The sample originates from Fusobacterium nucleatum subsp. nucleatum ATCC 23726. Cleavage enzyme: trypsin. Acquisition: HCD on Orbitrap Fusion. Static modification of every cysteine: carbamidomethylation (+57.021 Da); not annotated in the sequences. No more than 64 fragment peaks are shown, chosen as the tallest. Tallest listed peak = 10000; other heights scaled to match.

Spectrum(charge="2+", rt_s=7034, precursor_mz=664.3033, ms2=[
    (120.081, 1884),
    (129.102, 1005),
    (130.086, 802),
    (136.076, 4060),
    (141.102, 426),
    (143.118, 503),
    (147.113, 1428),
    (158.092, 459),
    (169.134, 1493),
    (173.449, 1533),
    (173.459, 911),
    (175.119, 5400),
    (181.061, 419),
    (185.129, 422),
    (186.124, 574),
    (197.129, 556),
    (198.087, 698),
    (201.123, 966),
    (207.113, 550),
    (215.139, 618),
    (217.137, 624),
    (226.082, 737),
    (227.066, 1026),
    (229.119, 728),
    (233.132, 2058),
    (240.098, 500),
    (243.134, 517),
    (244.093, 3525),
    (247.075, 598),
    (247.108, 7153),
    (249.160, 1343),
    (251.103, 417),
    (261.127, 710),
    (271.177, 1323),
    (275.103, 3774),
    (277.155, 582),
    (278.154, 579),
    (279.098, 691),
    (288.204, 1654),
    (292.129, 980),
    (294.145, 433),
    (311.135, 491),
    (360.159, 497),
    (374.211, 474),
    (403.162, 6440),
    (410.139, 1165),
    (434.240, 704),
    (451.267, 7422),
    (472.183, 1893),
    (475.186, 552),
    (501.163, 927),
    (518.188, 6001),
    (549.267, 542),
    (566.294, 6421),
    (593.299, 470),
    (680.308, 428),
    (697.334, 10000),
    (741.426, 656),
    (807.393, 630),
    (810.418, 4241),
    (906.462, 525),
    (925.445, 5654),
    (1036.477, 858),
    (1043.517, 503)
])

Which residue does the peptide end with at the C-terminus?
Arginine (R).

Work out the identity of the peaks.
y1+ +R = 175.119, y2+ +I = 288.204, y3+ +Y = 451.267, y4+ +D = 566.294, y5+ +M = 697.334, y6+ +L = 810.418, y7+ +D = 925.445, b2+ +(pyro)-QY = 275.103, b3+ +Q = 403.162, b4+ +D = 518.188, y1-NH3+ = 158.092, y2-NH3+ = 271.177, y3-NH3+ = 434.240, y4-NH3+ = 549.267, y5-NH3+ = 680.308, y8-NH3+ = 1036.477, b4-NH3+ = 501.163, a2+ = 247.108, int. DL-CO = 201.123, int. DL = 229.119, int. QD = 244.093, int. MD = 247.075, int. YI-CO = 249.160, int. DY-CO = 251.103, int. YI = 277.155, int. DY = 279.098, int. YQ = 292.129, int. DLM = 360.159, int. MDY = 410.139, int. DLMD = 475.186, Y immonium = 136.076

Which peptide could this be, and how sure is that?
(pyro)-QYQDLMDYIR (0.99)
Probable second peptide in the scan: M(ox)LLEYGLIHVVDSDLMK (3+), giving y1+ = 147.113, b2+ = 261.127, y2+ = 278.154, b3+ = 374.211, y5+ = 593.299, y7+ = 807.393, y8+ = 906.462, y9+ = 1043.517